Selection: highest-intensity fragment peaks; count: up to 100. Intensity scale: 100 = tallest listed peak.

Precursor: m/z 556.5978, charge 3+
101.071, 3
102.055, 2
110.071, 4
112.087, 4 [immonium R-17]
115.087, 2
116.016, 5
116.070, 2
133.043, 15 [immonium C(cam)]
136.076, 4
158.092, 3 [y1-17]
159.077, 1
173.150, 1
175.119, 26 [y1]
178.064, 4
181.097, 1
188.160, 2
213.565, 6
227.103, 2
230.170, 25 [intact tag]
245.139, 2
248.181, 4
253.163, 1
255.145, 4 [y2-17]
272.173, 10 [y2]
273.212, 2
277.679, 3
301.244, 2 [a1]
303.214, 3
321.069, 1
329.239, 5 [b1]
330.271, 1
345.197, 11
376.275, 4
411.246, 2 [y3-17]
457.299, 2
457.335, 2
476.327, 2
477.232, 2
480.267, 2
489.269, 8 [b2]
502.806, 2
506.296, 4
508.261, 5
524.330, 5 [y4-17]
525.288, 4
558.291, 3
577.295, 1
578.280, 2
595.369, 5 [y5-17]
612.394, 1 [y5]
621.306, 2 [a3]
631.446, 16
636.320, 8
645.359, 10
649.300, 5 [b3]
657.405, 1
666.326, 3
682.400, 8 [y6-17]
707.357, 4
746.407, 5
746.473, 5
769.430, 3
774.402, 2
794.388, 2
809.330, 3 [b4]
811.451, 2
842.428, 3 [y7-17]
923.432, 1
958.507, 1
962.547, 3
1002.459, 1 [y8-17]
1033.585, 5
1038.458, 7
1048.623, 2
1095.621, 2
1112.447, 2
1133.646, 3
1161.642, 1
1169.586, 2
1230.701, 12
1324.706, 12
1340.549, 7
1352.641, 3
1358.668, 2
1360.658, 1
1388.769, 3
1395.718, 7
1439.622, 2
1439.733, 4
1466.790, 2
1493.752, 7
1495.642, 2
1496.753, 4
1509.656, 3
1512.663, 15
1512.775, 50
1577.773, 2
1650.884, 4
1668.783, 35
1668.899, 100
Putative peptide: (+229.16)-VC(+57.02)C(+57.02)C(+57.02)C(+57.02)SALRPR
Match confidence: secure, 99%
Competing matches: n/a
PTMs: a TMT 6/10/11-plex tag on the N-terminus, carbamidomethylation on C2, carbamidomethylation on C3, carbamidomethylation on C4 and carbamidomethylation on C5
Chemical formula: C62[13C]4H115N22[15N]O19S4
Monoisotopic mass: 1666.7727 Da
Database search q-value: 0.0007
Source protein: Protein EFR3 homolog A (EFR3A, Q14156)
Precursor neutral mass: 1666.772 Da
Residues whose order the peaks leave open: C5-S6, A7-R9

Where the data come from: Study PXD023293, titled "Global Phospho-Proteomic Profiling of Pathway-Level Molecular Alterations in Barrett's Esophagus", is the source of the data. The sample analysed here came from Homo sapiens. Recorded for this sample: material: esophageal biopsy; multiplexed: Barrett's esophagus, paired adjacent normal and non-Barrett's control biopsies. Digest: trypsin. MS instrument: Q Exactive HF-X. Processing: isotope clusters collapsed and converted to charge 1; other peaks left as measured.